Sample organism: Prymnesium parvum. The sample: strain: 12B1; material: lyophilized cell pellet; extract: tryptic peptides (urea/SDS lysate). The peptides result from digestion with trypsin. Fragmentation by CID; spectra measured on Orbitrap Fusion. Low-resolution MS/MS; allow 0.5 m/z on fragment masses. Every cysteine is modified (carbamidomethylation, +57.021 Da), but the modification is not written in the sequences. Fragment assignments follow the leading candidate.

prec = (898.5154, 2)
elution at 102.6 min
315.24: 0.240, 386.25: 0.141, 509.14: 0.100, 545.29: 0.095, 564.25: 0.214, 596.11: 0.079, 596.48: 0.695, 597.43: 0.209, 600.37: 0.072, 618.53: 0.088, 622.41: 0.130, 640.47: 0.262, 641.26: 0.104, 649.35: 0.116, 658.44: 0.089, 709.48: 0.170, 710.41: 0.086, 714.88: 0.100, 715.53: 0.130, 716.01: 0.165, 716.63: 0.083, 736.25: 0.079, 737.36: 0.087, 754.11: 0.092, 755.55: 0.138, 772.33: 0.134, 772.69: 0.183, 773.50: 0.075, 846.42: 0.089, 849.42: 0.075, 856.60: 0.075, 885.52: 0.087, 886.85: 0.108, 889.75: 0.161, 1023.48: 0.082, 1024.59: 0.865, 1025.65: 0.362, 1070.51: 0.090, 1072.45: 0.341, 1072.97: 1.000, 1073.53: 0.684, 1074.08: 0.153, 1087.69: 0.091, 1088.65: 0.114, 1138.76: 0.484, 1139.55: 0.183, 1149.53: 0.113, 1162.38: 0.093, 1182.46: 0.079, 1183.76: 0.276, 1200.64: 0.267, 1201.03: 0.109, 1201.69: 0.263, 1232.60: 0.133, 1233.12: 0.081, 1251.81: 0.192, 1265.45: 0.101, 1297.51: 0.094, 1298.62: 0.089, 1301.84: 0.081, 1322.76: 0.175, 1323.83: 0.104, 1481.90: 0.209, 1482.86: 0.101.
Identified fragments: 315.24 y3+, 386.25 y4+, 545.29 b6+, 596.48 y6+, 597.43 y6+ 13C, 640.47 b7-H2O+, 658.44 b7+, 709.48 y7+, 710.41 y7+ 13C, 755.55 b8-NH3+, 772.69 b8+, 773.50 b8+ 13C, 856.60 y8+, 889.75 precursor-H2O++, 1024.59 y10+, 1025.65 y10+ 13C, 1070.51 b11-NH3+, 1087.69 b11+, 1138.76 y11+, 1182.46 b12-H2O+, 1183.76 b12-NH3+, 1200.64 b12+, 1251.81 y12+, 1322.76 y13+, 1323.83 y13+ 13C, 1481.90 b15+, 1482.86 b15+ 13C
Leading candidate: ASTTLALNPAFIPIAPAK (prob. 99%)
Elemental formula: C84H138N20O23 | Precursor mass error: -4.5 ppm | Explained intensity: 50% | Bonds covered: 9 of 17 | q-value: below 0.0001 | Protein match: Uncharacterized protein (AB1Y20_004144, A0AB34J8B2) | Taxon: Prymnesium parvum | Observed mass: 1795.016 Da | Order not shown by the fragments: A1-L5, P9-A10, P13-I14, P16-K18